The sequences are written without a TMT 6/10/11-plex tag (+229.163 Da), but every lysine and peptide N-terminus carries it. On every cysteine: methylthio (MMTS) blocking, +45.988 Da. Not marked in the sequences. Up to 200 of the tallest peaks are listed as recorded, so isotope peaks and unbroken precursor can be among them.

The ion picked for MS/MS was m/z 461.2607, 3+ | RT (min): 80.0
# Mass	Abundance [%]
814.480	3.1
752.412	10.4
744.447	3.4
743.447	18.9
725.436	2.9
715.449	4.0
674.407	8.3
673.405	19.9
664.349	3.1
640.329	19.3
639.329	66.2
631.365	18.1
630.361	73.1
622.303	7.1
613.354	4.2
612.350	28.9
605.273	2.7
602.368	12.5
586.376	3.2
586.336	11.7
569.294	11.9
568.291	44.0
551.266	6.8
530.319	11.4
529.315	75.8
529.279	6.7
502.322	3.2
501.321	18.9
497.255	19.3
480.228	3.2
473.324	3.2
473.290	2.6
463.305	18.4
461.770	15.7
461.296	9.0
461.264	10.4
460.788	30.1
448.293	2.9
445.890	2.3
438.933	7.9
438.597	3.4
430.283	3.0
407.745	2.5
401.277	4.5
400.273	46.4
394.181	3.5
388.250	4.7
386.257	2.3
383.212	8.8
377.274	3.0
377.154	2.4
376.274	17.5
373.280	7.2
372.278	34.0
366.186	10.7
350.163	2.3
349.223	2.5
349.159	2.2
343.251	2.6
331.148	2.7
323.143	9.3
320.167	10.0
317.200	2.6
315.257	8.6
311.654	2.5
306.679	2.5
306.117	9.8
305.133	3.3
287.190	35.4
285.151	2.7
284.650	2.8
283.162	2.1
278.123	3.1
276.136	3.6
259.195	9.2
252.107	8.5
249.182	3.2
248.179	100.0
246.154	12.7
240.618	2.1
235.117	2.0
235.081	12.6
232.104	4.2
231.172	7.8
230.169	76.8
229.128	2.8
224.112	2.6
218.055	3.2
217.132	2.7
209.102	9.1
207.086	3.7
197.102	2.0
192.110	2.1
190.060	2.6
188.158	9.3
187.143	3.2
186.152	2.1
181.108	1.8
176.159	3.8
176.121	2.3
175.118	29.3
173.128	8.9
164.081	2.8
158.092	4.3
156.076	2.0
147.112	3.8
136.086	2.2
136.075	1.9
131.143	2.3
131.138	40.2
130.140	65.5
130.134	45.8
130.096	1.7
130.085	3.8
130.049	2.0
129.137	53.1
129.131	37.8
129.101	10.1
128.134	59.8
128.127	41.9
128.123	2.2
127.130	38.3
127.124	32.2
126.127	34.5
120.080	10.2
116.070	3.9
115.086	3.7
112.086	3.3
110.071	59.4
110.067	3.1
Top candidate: GLETLAANHAR
Probability correct: 99%
Mods: only the fixed ones; Explained intensity: 75%; Protein: Tyrosine--tRNA ligase, mitochondrial (Yars2, Q5I0L3); Position in protein: 141-151
Fragment annotation: 175.118 -> y1, 246.154 -> y2, 383.212 -> y3, 192.110 -> y3++, 497.255 -> y4, 568.291 -> y5, 284.650 -> y5++, 639.329 -> y6, 320.167 -> y6++, 752.412 -> y7, 287.190 -> b1, 400.273 -> b2, 529.315 -> b3, 630.361 -> b4, 743.447 -> b5, 814.480 -> b6, 158.092 -> y1-NH3, 229.128 -> y2-NH3, 366.186 -> y3-NH3, 480.228 -> y4-NH3, 240.618 -> y4-NH3++, 551.266 -> y5-NH3, 276.136 -> y5-NH3++, 622.303 -> y6-NH3, 311.654 -> y6-NH3++, 612.350 -> b4-H2O, 725.436 -> b5-H2O, 259.195 -> a1, 372.278 -> a2, 501.321 -> a3, 602.368 -> a4, 715.449 -> a5, 461.264 -> prec+++, 181.108 -> internal HA-CO, 209.102 -> internal HA, 224.112 -> internal NH-CO, 252.107 -> internal NH, 323.143 -> internal ANH, 394.181 -> internal AANH, 110.071 -> imm H, 112.086 -> imm R-NH3, 230.169 -> intact tag, 126.127 -> reporter, 127.124 -> reporter, 127.130 -> reporter, 128.123 -> reporter, 128.127 -> reporter, 128.134 -> reporter, 129.131 -> reporter, 129.137 -> reporter, 130.134 -> reporter, 130.140 -> reporter, 131.138 -> reporter, 131.143 -> reporter, 176.121 -> y1 iso1, 231.172 -> intact tag iso1, 373.280 -> a2 iso1, 401.277 -> b2 iso1, 502.322 -> a3 iso1, 530.319 -> b3 iso1, 569.294 -> y5 iso1, 613.354 -> b4-H2O iso1, 631.365 -> b4 iso1, 640.329 -> y6 iso1, 744.447 -> b5 iso1

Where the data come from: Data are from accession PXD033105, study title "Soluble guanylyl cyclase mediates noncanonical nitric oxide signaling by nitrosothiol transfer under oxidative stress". Species listed for the study: Mus musculus and Rattus norvegicus. Enzyme: trypsin. Instrument of acquisition: Q Exactive HF.